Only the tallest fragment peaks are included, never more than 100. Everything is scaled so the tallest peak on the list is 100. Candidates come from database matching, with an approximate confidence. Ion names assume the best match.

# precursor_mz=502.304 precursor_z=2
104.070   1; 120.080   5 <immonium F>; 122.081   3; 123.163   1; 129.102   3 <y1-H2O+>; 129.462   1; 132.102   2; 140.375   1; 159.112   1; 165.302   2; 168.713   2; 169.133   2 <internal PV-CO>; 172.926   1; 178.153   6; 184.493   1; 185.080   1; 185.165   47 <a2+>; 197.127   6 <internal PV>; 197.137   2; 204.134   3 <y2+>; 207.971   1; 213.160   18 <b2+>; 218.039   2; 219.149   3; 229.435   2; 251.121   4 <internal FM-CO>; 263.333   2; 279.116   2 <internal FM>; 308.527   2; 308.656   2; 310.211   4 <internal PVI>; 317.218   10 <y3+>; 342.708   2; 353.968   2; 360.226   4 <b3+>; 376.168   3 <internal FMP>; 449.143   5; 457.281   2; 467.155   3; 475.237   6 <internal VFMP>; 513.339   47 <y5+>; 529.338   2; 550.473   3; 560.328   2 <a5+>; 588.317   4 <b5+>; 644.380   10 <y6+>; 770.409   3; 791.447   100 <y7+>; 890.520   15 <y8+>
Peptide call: IVFMPVIGK, probability 99%
Elemental formula: C49H82N10O10S; Calculated mass: 1002.5936 Da; Explained intensity: 83%; Bond coverage: 7 of 8; Protein: Tuftelin-interacting protein 11 (TFIP11, Q9UBB9); Organism: Homo sapiens; Precursor neutral mass: 1002.593 Da; Stretches of unproven order: G8-K9

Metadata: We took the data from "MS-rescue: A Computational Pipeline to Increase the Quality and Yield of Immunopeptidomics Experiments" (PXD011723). Source species: Homo sapiens. Conditions of this sample: strain: Jurkat; material: cells; health: T-cell acute lymphoblastic leukemia; treatment: lysis with sodium deoxycholate; dose: 0.25% (w/v); extract: HLA class I immunoprecipitation (W6/32); fraction: pooled odd fractions. Note that the peptides were measured with no protease digestion. MS instrument: Orbitrap Fusion Lumos.